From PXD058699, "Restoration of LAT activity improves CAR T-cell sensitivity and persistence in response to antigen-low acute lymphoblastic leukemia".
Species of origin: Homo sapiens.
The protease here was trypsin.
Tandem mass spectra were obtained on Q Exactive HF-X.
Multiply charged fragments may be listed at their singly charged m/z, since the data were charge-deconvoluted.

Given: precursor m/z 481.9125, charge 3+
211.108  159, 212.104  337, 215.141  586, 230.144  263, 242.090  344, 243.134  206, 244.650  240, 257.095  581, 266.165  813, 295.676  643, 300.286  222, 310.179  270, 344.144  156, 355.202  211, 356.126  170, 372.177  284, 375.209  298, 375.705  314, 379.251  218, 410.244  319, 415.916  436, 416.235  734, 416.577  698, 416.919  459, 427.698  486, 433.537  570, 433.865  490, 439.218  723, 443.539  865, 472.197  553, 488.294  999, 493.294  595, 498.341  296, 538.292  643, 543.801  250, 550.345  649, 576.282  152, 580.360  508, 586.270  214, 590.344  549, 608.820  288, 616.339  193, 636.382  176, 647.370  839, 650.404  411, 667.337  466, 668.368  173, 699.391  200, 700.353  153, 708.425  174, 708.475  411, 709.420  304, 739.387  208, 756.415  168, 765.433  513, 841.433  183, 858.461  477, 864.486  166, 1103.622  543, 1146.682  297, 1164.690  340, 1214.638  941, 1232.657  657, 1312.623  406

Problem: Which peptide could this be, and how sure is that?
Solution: LER(+6.02)T(+79.97)PNGPNIDK(+4.03) - 0.99

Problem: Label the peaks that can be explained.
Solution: 266.165 (y2) | 379.251 (y3) | 493.294 (y4) | 590.344 (y5) | 295.676 (y5++) | 647.370 (y6) | 858.461 (y8) | 243.134 (b2) | 586.270 (b4) | 427.698 (b7++) | 841.433 (y8-NH3) | 1103.622 (y10-H3PO4) | 1232.657 (y11-H3PO4) | 1312.623 (y11-H2O) | 488.294 (b4-H3PO4) | 244.650 (b4-H3PO4++) | 699.391 (b6-H3PO4) | 756.415 (b7-H3PO4) | 215.141 (a2)

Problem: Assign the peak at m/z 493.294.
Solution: The peak at m/z 493.294 is y4: the last 4 residues (NIDK), charge 1+.